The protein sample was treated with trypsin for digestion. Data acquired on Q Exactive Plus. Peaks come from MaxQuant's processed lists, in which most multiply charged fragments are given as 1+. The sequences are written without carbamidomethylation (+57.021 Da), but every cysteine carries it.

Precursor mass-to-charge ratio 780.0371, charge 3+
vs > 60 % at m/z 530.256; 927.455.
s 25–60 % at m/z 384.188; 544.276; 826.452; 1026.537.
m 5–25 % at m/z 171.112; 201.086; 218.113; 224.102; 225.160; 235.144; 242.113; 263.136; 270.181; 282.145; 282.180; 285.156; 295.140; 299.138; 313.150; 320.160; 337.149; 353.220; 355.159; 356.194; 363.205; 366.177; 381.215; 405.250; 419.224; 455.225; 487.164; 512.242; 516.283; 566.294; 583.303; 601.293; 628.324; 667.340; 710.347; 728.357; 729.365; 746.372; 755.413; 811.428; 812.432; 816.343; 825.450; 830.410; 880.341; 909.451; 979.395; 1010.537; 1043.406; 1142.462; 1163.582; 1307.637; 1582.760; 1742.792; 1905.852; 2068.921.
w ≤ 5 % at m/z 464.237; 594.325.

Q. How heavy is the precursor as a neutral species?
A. The calculation (m/z − 1.00728) × 3 returns 2337.089 Da.

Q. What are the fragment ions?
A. 419.224 y5, 566.294 y6 +F, 667.340 y7 +T, 830.410 y8 +Y, 927.455 y9 +P, 1163.582 y11 +HV, 1307.637 y13 +GS, 1582.760 y15 +FQ, 1742.792 y16 +C, 1905.852 y17 +Y, 2068.921 y18 +Y, 171.112 b2 +LG, 270.181 b3 +V, 909.451 y9-H2O, 455.225 y9-H2O^2, 320.160 int GVY, 487.164 int YYC

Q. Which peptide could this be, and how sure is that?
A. LGVYYCFQGSHVPYTFGGGTK, very strong

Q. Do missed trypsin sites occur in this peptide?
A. The peptide contains none.